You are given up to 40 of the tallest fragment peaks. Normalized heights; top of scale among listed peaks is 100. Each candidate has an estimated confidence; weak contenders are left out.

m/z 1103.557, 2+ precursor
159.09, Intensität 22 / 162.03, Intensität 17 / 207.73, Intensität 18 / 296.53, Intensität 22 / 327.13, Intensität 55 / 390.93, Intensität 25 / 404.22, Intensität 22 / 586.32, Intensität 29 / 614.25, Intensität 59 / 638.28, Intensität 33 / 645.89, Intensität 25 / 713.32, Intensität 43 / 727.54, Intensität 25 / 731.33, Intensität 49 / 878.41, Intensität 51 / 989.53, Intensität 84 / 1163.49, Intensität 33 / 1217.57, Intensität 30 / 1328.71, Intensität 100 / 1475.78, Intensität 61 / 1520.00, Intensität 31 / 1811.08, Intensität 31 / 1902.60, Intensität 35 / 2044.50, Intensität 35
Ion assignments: 404.22 y3 +QEK | 989.53 y8 | 1328.71 y11 +PEI | 1475.78 y12 +F | 327.13 b4 | 731.33 b8 | 878.41 b9 +F | 1217.57 b12 +PEI | 614.25 b7-H2O | 713.32 b8-H2O | 586.32 int. PVEFL
Matches: {"PGGDFGTVFPEIPVEFLQEK": "90%"}
PTMs: none
Elemental formula: C104H152N22O31
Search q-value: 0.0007
Protein match: Huntingtin (Htt, P42859)
Location: 2401-2420
Species: Mus musculus
Precursor neutral mass: 2205.099 Da
Order not shown by the fragments: P1-D4, F5-V8, P10-I12, P13-L17, Q18-K20

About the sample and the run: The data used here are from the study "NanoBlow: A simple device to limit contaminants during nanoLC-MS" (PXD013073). Species: Mus musculus. Sample details: material: brain tryptic digest; dose: 100 ng peptide injected. The proteins were cleaved with trypsin. The spectra come from Q Exactive, and fragmentation was by HCD.